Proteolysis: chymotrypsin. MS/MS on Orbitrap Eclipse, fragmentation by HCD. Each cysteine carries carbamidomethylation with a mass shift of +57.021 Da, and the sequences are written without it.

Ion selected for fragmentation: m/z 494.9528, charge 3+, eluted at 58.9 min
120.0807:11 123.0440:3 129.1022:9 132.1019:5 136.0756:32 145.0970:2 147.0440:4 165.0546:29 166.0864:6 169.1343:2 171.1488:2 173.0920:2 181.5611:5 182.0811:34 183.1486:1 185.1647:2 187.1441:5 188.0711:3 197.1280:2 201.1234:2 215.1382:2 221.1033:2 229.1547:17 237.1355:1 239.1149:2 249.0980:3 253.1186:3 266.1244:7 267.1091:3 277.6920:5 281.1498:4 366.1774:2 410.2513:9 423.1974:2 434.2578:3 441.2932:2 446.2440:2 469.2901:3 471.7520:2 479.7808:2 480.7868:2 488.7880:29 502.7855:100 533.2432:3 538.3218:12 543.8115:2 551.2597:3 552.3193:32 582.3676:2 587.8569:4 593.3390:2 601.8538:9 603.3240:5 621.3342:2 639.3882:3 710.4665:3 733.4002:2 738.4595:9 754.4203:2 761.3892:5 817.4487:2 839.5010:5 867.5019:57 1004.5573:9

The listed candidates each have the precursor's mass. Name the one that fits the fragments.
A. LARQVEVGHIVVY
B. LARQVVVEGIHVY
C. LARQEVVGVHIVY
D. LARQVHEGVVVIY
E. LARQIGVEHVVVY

The answer is E, LARQIGVEHVVVY. Match counts for b and y ions: 5 for A, 4 for B, 4 for C, 3 for D and 12 for E.

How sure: confident
Fragment ions:
m/z 136.0756: immonium Y
m/z 182.0811: y(1)
m/z 237.1355: int(HV)
m/z 239.1149: int(EH-28)
m/z 249.0980: int(EH-18)
m/z 267.1091: int(EH)
m/z 281.1498: y(2)
m/z 366.1774: int(VEH)
m/z 423.1974: int(GVEH)
m/z 434.2578: b(8)^2
m/z 441.2932: a(4)
m/z 469.2901: b(4)
m/z 502.7855: b(9)^2
m/z 543.8115: b(10)-17^2
m/z 552.3193: b(10)^2
m/z 582.3676: b(5)
m/z 593.3390: b(11)-17^2
m/z 601.8538: b(11)^2
m/z 639.3882: b(6)
m/z 710.4665: a(7)
m/z 738.4595: b(7)
m/z 867.5019: b(8)
m/z 1004.5573: b(9)